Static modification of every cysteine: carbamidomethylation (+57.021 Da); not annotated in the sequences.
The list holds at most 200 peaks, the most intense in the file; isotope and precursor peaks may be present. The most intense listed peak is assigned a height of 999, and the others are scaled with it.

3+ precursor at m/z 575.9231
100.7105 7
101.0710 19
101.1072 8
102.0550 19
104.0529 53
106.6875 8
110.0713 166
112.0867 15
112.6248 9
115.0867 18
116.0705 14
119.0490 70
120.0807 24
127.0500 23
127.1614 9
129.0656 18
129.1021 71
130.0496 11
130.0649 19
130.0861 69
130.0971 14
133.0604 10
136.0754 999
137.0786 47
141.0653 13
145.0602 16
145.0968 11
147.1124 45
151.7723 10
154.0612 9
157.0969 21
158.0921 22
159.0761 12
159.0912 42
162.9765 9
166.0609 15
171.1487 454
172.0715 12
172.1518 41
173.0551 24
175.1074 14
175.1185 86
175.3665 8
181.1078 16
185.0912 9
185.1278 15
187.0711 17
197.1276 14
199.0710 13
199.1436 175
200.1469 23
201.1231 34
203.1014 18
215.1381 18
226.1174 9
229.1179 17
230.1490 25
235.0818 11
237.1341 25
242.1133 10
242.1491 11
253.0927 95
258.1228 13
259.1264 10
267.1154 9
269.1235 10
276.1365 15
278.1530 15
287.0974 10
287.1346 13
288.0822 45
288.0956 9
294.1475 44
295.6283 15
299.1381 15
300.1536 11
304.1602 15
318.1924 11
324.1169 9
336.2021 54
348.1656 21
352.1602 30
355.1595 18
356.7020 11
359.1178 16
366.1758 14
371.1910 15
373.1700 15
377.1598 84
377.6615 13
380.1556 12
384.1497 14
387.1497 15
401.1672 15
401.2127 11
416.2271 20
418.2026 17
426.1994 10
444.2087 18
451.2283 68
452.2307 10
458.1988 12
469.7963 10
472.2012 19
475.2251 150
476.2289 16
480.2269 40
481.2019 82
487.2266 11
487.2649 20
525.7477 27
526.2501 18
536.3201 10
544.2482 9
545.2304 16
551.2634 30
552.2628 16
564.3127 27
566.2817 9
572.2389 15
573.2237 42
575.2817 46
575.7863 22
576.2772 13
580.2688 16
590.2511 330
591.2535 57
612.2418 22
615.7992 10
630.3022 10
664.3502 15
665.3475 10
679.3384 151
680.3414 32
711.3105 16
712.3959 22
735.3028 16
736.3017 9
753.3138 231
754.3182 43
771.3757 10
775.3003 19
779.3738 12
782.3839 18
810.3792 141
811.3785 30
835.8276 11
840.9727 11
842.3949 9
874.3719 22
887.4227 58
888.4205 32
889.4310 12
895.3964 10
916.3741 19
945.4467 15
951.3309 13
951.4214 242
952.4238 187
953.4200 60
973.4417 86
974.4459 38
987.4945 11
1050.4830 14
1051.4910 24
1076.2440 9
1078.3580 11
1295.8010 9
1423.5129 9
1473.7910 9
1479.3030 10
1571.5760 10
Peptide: VVHDIDMYYN[Deamidated]GNER
Estimated probability: 0.99
Elemental formula: C74H108N20O26S
Explained intensity: 63%
Bonds covered: 12 of 13
Protein: Bm7191 (Bm7191, A0A0I9NBN2)
Location: 265-278
Protein's organism: Brugia malayi
Precursor neutral mass: 1724.747 Da
Ions assigned:
| m/z | ion |
|---|---|
| 136.08 | Y immonium |
| 171.15 | a2 |
| 590.25 | y5 |
| 753.31 | y6 |
| 199.14 | b2 |
| 110.07 | H immonium |
| 679.34 | b6 |
| 475.23 | y4 |
| 810.38 | b7 |
| 253.09 | internal HD |
| 175.12 | y1 |
| 973.44 | b8 |
| 377.16 | y6²⁺ |
| 481.20 | internal HDID |
| 451.23 | b4 |
| 591.25 | y5 13C |
| 336.20 | b3 |
| 104.05 | M immonium |
| 137.08 | Y immonium 13C |
| 754.32 | y6 13C |
| 573.22 | y5-NH3 |
| 172.15 | a2 13C |
| 974.45 | b8 13C |
| 201.12 | internal DI-CO |
| 680.34 | b6 13C |
| 352.16 | internal VHD |
| 811.38 | b7 13C |
| 564.31 | b5 |
| 237.13 | internal VH |
| 173.06 | internal N[Deamidated]G |
| 200.15 | b2 13C |
| 158.09 | y1-NH3 |
| 916.37 | y7 |
| 102.06 | E immonium |
| 782.38 | a7 |
| 229.12 | internal DI |
| 418.20 | y3 |
| 145.06 | internal N[Deamidated]G-CO |
| 476.23 | y4 13C |
| 735.30 | y6-H2O |
| 295.63 | y5²⁺ |
| 572.24 | y5-H2O |
| 945.45 | a8 |
| 304.16 | y2 |
| 112.09 | R-NH3 immonium |
| 366.18 | internal HDI |
| 287.13 | y2-NH3 |
| 377.66 | y6²⁺ 13C |
| 172.07 | internal GN |
| 458.20 | y4-NH3 |
| 318.19 | b3-H2O |
| 487.23 | b8²⁺ |
| 536.32 | a5 |
| 287.10 | internal N[Deamidated]GN |
| 452.23 | b4 13C |
| 736.30 | y6-H2O 13C |
| 226.12 | b4²⁺ |

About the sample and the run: Derived from Brugia malayi. Conditions of this sample: material: whole worms; time: adult male; treatment: PNGase F deglycosylation in 18O water; extract: total tryptic peptides (no enrichment). The proteins underwent trypsin digestion. Spectra were acquired on Q Exactive.